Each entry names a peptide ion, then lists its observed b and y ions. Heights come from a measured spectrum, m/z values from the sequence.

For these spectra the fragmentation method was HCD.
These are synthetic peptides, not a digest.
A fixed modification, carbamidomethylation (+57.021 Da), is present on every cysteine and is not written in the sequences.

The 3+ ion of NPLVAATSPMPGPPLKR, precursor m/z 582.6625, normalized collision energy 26
175.119(60) <y1+>
212.103(136) <b2+>
305.705(61) <y5++>
325.187(331) <b3+>
382.742(554) <y7++>
424.255(174) <b4+>
495.293(82) <b5+>
496.789(173) <y9++>
513.351(13) <y4+>
540.305(163) <y10++>
566.330(65) <b6+>
590.829(178) <y11++>
610.404(71) <y5+>
626.348(349) <y12++>
661.866(999) <y13++>
667.425(82) <y6+>
711.400(585) <y14++>
754.409(48) <b8+>
764.478(703) <y7+>
767.942(187) <y15++>
816.469(14) <y16++>
895.518(18) <y8+>
992.571(129) <y9+>
1079.603(11) <y10+>

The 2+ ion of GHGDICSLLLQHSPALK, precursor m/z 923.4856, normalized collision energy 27
147.113(239) <y1+>
195.088(178) <b2+>
367.136(150) <b4+>
428.287(773) <y4+>
480.220(207) <b5+>
652.378(190) <y6+>
793.891(744) <b15++>
826.445(999) <y15++>
840.367(210) <b8+>
850.433(897) <b16++>
893.520(275) <y8+>
953.451(261) <b9+>
1066.535(183) <b10+>
1194.594(225) <b11+>
1366.751(530) <y12+>

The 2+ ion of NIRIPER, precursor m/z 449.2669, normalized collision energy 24
175.119(999) <y1+>
228.134(89) <b2+>
335.703(53) <y5++>
362.211(24) <b6++>
384.235(141) <b3+>
392.245(57) <y6++>
401.214(254) <y3+>
497.319(156) <b4+>
514.298(206) <y4+>
723.415(993) <b6+>

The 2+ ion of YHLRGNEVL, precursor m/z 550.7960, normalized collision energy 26
132.102(72) <y1+>
231.170(66) <y2+>
301.130(200) <b2+>
371.193(14) <b6++>
414.214(34) <b3+>
435.714(803) <b7++>
469.264(198) <y8++>
474.256(6) <y4+>
485.249(999) <b8++>
570.315(33) <b4+>
687.378(50) <y6+>
741.379(29) <b6+>
800.462(289) <y7+>
870.422(407) <b7+>
937.521(17) <y8+>
969.490(152) <b8+>

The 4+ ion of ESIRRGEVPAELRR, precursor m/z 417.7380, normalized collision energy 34
166.114(24) <y2++>
175.119(249) <y1+>
217.082(9) <b2+>
222.656(999) <y3++>
247.817(34) <y6+++>
287.177(8) <y4++>
321.688(21) <b5++>
322.696(35) <y5++>
331.220(12) <y2+>
350.198(23) <b6++>
371.222(431) <y6++>
394.895(61) <y10+++>
414.720(279) <b7++>
420.756(110) <y7++>
444.304(17) <y3+>
446.929(3) <y11+++>
464.254(232) <b8++>
484.623(5) <y12+++>
485.277(22) <y8++>
486.267(11) <b4+>
498.611(67) <b13+++>
512.780(22) <b9++>
513.634(3) <y13+++>
513.788(57) <y9++>
548.299(144) <b10++>
573.347(8) <y4+>
612.820(257) <b11++>
644.384(10) <y5+>
669.362(10) <b12++>
741.437(10) <y6+>

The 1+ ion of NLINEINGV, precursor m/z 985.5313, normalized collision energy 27
228.134(386) <b2+>
341.218(347) <b3+>
455.261(164) <b4+>
584.304(999) <b5+>
697.388(406) <b6+>
868.452(169) <b8+>

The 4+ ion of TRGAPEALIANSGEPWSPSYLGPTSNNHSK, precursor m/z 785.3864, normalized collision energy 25
147.113(116) <y1+>
234.145(42) <y2+>
342.177(62) <b7++>
386.215(82) <b4+>
398.719(339) <b8++>
442.715(48) <y8++>
455.261(215) <b9++>
471.225(55) <y9++>
591.317(253) <b12++>
599.290(70) <y5+>
612.310(64) <b6+>
683.347(451) <b7+>
684.349(157) <b14++>
701.341(170) <y13++>
720.331(66) <y20+++>
744.857(130) <y14++>
787.369(50) <y7+>
796.431(999) <b8+>
819.400(43) <y23+++>
884.422(161) <y8+>
886.424(810) <y16++>
909.515(314) <b9+>
941.444(420) <y9+>
950.945(70) <y17++>
979.456(232) <y18++>
1022.972(146) <y19++>
1054.528(70) <y10+>
1079.993(189) <y20++>
1115.512(140) <y21++>
1228.596(43) <y23++>
1401.676(188) <y13+>
1488.708(84) <y14+>

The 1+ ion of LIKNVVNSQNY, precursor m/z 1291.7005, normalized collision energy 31
227.175(86) <b2+>
296.124(79) <y2+>
355.270(190) <b3+>
424.183(81) <y3+>
469.313(951) <b4+>
511.215(75) <y4+>
568.382(999) <b5+>
625.258(68) <y5+>
667.450(853) <b6+>
724.326(97) <y6+>
781.493(315) <b7+>
868.525(195) <b8+>
937.437(40) <y8+>
996.584(223) <b9+>
1065.532(385) <y9+>
1110.627(248) <b10+>
1178.616(53) <y10+>

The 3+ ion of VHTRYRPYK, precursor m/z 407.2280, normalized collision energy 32
147.113(229) <y1+>
237.135(185) <b2+>
310.176(99) <y2+>
407.228(506) <b6++>
407.229(506) <y3+>
455.754(54) <b7++>
492.275(527) <y7++>
537.286(73) <b8++>
560.804(999) <y8++>

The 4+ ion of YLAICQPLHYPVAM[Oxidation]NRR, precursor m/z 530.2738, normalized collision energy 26
175.119(18) <y1+>
277.155(168) <b2+>
348.192(66) <b3+>
387.198(11) <y9+++>
430.232(15) <y7++>
457.243(30) <y11+++>
461.276(8) <b4+>
499.930(10) <y12+++>
511.764(28) <y8++>
553.273(290) <y13+++>
580.293(34) <y9++>
590.968(225) <y14+++>
614.647(999) <y15+++>
636.835(14) <y10++>
652.342(128) <y16+++>
663.336(7) <y5+>
685.362(391) <y11++>
749.391(99) <y12++>
829.406(219) <y13++>
885.948(16) <y14++>

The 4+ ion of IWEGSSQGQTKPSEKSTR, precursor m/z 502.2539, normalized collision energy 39
175.119(176) <y1+>
300.171(141) <b2+>
363.199(109) <y3+>
402.714(198) <y7++>
466.762(38) <y8++>
491.294(134) <y4+>
517.285(70) <y9++>
581.315(75) <y10++>
609.826(373) <y11++>
673.855(60) <y12++>
707.368(72) <y6+>
717.371(169) <y13++>
760.887(35) <y14++>
789.398(221) <y15++>
804.421(999) <y7+>
853.919(45) <y16++>
932.516(88) <y8+>
1033.564(73) <y9+>

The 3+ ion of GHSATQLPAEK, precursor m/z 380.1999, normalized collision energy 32
147.113(201) <y1+>
195.088(239) <b2+>
222.626(273) <y4++>
227.606(45) <b5++>
276.155(266) <y2+>
282.120(131) <b3+>
347.193(347) <y3+>
353.157(93) <b4+>
444.245(999) <y4+>
454.204(163) <b5+>
557.329(69) <y5+>
582.263(368) <b6+>
695.347(49) <b7+>

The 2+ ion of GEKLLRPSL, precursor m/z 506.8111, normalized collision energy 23
132.102(81) <y1+>
187.071(70) <b2+>
219.134(129) <y2+>
315.166(70) <b3+>
316.187(258) <y3+>
397.748(42) <b7++>
413.779(866) <y7++>
428.250(360) <b4+>
472.288(259) <y4+>
541.334(135) <b5+>
585.372(790) <y5+>
697.436(326) <b6+>
698.456(999) <y6+>
826.551(212) <y7+>